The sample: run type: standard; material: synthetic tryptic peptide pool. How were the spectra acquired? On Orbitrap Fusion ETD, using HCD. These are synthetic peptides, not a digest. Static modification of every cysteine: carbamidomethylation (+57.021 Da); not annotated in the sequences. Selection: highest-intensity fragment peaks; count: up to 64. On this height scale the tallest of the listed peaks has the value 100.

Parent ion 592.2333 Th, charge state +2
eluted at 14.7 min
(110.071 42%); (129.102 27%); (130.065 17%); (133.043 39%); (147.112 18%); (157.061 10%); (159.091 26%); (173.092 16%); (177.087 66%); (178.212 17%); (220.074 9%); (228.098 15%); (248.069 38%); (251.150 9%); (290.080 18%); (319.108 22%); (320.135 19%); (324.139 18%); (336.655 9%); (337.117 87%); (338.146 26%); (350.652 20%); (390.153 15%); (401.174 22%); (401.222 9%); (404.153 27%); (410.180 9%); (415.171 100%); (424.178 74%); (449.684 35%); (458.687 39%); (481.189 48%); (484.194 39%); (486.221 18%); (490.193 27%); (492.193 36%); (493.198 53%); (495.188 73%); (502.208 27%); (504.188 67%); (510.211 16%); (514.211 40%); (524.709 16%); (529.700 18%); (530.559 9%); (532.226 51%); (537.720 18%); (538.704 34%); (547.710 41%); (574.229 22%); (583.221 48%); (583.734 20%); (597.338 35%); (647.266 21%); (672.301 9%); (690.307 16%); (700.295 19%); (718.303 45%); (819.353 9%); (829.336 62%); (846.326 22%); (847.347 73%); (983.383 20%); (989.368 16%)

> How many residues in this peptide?
10 residues.

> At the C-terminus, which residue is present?
Alanine (A)

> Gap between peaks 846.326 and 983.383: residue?
The observed gap, 137.057, agrees with the residue mass of histidine (H), 137.059.

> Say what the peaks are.
y_2 at 177.087 | y_3 at 337.117 | y_7 at 846.326 | y_8 at 983.383 | y_8++ at 492.193 | b_3 at 338.146 | b_5 at 532.226 | b_6 at 718.303 | b_7 at 847.347 | b_7++ at 424.178 | b_8++ at 504.188 | b_9++ at 547.710 | y_3-H2O at 319.108 | b_3-H2O at 320.135 | b_5-H2O at 514.211 | b_6-H2O at 700.295 | b_6-H2O++ at 350.652 | b_7-H2O at 829.336 | b_7-H2O++ at 415.171 | b_8-H2O at 989.368 | b_8-H2O++ at 495.188 | b_9-H2O++ at 538.704 | a_2 at 173.092 | a_6 at 690.307 | a_7 at 819.353 | precursor-H2O++ at 583.221 | internal CS-CO at 220.074 | internal CS at 248.069 | internal EC at 290.080 | internal GHWE at 510.211 | immonium H at 110.071 | immonium C(cam) at 133.043 | immonium W at 159.091

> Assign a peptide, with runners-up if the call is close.
EAHGHWECSA
How sure: confident

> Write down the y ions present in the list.
y2, y3, y7 and y8.

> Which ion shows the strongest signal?
At m/z 415.171 the ion is b_7-H2O++, which denotes the first 7 residues (EAHGHWE), charge 2+ after loss of water.

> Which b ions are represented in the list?
b3, b5, b6, b7, b8 and b9.